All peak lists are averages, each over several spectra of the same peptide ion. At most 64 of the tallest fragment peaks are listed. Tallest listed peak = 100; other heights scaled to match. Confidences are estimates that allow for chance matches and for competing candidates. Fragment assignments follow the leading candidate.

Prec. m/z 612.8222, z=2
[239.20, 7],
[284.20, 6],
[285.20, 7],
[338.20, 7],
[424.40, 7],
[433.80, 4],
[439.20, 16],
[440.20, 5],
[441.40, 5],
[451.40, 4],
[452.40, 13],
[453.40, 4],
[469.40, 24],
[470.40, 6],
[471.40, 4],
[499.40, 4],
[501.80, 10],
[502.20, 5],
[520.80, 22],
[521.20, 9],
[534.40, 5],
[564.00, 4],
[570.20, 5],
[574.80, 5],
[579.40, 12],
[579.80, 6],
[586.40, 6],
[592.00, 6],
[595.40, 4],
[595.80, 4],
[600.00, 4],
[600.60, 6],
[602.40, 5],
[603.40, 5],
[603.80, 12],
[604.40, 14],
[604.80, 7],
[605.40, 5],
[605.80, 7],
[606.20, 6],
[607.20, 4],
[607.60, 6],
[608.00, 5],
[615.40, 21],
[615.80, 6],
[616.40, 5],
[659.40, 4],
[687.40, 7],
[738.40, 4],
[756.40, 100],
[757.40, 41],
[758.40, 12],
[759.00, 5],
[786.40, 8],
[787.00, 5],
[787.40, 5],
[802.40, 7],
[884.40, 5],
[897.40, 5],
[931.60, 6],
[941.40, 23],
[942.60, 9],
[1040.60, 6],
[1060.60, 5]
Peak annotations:
* 338.20 = y2 +YR
* 439.20 = y3 +T
* 602.40 = y4 +Y
* 659.40 = y5 +G
* 756.40 = y6 +P
* 884.40 = y7 +Q
* 941.40 = y8 +G
* 1040.60 = y9 +V
* 520.80 = y9++
* 284.20 = b3 +ALV
* 469.40 = b5 +GQ
* 786.40 = b8 +PGY
* 738.40 = y6-H2O
* 452.40 = b5-NH3
* 595.40 = a7
* 603.80 = prec-H2O++
* 440.20 = y3 iso1
* 453.40 = b5-NH3 iso1
* 470.40 = b5 iso1
* 757.40 = y6 iso1
* 942.60 = y8 iso1
Candidates, best first: {"ALVGQPGYTYR": "99%"}
Modified residues: none | Explained intensity: 54% | Bond coverage: 8 of 10 | Order not fixed by the main ion series: A1-L2, Y10-R11

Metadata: The origin of the sample is Danio rerio. Acquired with CID fragmentation. The fragment scans are low resolution (about ±0.5 m/z).